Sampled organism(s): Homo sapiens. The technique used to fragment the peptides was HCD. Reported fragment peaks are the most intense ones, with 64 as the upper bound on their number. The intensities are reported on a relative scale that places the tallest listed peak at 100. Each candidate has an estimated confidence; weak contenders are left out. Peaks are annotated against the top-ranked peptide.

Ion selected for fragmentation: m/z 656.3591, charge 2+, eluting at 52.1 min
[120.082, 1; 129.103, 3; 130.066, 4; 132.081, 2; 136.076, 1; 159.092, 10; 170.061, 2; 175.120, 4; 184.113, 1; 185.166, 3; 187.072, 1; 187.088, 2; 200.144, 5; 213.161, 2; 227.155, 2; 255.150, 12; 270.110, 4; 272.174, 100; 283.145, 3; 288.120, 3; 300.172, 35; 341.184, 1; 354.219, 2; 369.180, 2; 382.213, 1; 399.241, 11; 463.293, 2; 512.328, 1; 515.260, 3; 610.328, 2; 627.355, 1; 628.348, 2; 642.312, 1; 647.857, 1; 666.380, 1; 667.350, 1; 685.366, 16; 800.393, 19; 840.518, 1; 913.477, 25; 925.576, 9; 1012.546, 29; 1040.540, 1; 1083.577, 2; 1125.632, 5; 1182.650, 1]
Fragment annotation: imm W 159.092, y1 175.120, int LV-CO 185.166, int LV 213.161, y2-NH3 255.150, y2 272.174, b2 300.172, b3 399.241, b4 512.328, y4 515.260, y5-H2O 610.328, b5 627.355, y5 628.348, y6-H2O 667.350, y6 685.366, y7 800.393, y8 913.477, y9 1012.546, b9 1040.540, y10 1125.632
Putative peptide: WLVLDGIQDPR
Confidence in the match: 0.99
Modified residues: none | Theoretical neutral mass: 1310.6983 Da | Mass error: +4.1 ppm | Intensity explained: 83% | From protein: rRNA methyltransferase 1, mitochondrial (MRM1, Q6IN84) | Species: Homo sapiens | Order taken from the database: Q8-D9